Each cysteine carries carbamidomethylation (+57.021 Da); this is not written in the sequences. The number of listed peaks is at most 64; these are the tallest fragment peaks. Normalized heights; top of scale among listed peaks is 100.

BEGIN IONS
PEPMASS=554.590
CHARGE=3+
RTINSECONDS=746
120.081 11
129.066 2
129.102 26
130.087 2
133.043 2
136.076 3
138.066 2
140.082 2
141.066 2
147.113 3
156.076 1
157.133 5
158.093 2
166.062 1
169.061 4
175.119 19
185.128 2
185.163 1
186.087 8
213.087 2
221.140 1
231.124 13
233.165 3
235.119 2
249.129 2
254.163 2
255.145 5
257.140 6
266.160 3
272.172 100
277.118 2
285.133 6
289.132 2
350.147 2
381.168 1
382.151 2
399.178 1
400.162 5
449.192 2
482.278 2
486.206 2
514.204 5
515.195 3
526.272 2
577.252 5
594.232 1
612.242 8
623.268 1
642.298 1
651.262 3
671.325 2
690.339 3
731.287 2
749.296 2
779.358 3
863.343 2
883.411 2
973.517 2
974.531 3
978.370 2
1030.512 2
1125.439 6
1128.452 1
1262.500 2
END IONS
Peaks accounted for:
y1 175.119
y2 272.172
y5 671.325
y7 883.411
b2 266.160
b5 642.298
b6 779.358
y1-NH3 158.093
y2-H2O 254.163
y2-NH3 255.145
int. PD 213.087
int. HP 235.119
int. HF-CO 257.140
int. HF 285.133
int. DHP 350.147
int. HFN 399.178
int. DHF 400.162
int. HFND 514.204
int. PDHFD 612.242
imm. F 120.081
Candidate: KHFNDHPDHFDPR, probability 99%
Modified residues: none; Calculated monoisotopic mass: 1660.7495 Da; Explained intensity: 58%; Backbone bonds with an ion: 6 of 12; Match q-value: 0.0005; Precursor neutral mass: 1660.748 Da; Residues whose order the peaks leave open: K1-H2, F3-D5, P7-D8, H9-D11

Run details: Digestion protease: trypsin. Acquired on Q Exactive HF with HCD.